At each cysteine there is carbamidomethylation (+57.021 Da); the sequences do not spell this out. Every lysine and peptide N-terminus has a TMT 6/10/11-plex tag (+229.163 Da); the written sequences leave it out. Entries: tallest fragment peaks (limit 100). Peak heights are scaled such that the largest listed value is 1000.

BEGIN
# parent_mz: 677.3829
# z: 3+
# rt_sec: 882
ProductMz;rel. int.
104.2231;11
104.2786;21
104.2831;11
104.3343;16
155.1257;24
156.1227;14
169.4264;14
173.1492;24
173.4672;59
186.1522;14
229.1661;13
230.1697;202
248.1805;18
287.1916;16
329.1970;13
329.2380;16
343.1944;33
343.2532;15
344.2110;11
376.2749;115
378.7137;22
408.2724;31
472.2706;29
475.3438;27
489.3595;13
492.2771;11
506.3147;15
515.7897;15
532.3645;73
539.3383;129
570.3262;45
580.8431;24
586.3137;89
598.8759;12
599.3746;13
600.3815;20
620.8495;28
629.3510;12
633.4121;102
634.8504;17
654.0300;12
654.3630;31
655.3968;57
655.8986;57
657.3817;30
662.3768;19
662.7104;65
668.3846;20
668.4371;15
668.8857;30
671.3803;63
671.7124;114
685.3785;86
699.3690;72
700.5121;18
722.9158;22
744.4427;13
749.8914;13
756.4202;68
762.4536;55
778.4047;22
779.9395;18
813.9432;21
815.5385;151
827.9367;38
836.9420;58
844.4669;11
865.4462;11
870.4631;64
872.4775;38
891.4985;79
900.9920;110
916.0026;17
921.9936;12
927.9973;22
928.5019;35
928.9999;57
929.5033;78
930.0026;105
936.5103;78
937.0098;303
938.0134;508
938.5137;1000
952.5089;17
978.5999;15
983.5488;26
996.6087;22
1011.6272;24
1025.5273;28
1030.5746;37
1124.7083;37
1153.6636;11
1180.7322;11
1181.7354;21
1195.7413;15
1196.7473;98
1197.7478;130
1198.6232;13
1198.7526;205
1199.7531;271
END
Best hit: GGQNVANLREETGVK (99%)
Modifications: only the fixed ones; Calculated monoisotopic mass: 2029.1322 Da; Precursor error: -2.6 ppm; Cleavages seen: 14 of 14; From protein: K Homology domain-containing protein (CTHT_0025510, G0S5Z9); Position in protein: 69-83; Organism: Chaetomium thermophilum; Measured neutral mass: 2029.127 Da; Order taken from the database: none
Fragment assignments:
230.1697: whole tag
287.1916: b1
344.2110: b2
376.2749: y1
472.2706: b3
475.3438: y2
515.7897: y7-NH3++
532.3645: y3
570.3262: b9++
580.8431: y8++
586.3137: b4
629.3510: y9-NH3++
633.4121: y4
634.8504: b10++
671.3803: prec-H2O+++
671.7124: prec-NH3+++
685.3785: b5
699.3690: b11++
722.9158: y11++
744.4427: y5-H2O
749.8914: b12++
756.4202: b6
762.4536: y5
778.4047: b13++
779.9395: y12++
827.9367: b14++
870.4631: b7
872.4775: y14++
891.4985: y6
983.5488: b8
1030.5746: y7-NH3

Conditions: Biological source: Thermochaetoides thermophila. The sample: strain: CGMCC 3.17990; material: mycelium; medium: CCM medium; time: 3 days growth; temperature: 30, 50 and 55 °C mixed in one TMT set; fraction: 18. Enzyme used for proteolysis: trypsin. The mass spectrometer used was Q Exactive Plus, with HCD as the fragmentation method.